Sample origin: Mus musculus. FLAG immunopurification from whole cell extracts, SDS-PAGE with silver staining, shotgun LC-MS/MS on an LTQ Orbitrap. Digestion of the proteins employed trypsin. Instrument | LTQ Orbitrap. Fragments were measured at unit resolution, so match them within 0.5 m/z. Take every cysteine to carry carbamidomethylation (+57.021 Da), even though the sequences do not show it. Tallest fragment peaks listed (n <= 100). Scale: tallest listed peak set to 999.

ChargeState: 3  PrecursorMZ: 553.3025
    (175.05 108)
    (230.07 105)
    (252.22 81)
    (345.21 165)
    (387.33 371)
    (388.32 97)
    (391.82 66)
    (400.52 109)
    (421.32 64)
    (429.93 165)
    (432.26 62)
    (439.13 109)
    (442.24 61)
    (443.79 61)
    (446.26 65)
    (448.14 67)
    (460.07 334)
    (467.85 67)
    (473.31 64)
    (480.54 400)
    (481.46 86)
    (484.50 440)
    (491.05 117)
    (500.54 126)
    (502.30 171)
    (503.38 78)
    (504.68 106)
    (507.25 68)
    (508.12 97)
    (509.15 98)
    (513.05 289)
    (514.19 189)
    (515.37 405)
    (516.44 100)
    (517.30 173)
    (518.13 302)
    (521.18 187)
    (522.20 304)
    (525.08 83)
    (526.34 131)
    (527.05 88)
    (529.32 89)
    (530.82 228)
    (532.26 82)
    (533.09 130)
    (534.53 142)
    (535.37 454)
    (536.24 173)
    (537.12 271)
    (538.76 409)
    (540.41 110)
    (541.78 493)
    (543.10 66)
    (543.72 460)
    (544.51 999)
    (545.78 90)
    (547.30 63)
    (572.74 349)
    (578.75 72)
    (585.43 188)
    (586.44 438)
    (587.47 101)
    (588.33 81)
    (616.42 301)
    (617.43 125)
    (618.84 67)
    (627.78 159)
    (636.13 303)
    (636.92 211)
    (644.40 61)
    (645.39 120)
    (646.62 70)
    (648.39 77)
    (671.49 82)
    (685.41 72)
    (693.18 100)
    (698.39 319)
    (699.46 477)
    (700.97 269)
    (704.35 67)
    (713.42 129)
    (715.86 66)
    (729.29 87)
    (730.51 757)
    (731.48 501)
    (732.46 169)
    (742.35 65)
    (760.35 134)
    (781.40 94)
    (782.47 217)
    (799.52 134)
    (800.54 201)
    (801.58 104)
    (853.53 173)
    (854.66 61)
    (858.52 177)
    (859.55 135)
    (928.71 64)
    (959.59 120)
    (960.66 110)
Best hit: TRAAN[+0.9840]AITKNNDLVR
Estimated probability: 40%
Next best: TRAANAITKNN[+0.9840]DLVR, probability 35%; TRAANAITKN[+0.9840]NDLVR, probability 20%
Taxon: Mus musculus | Measured neutral mass: 1656.886 Da
Fragment matches, taking the likeliest candidate:
ion	m/z
y3	387.33
y3 isotope	388.32
b8-H2O++	391.82
y7++	429.93
y8++	480.54
y4	502.30
y4 isotope	503.38
b5	515.37
b5 isotope	516.44
b10++	522.20
y9++	537.12
y10++	572.74
b6	586.44
b6 isotope	587.47
y5	616.42
y5 isotope	617.43
b13++	693.18
b7	699.46
y13++	700.97
y6-NH3	713.42
y6	730.51
b8-H2O	782.47
b8	800.54
b8 isotope	801.58
y7	858.52
b9	928.71
y8	959.59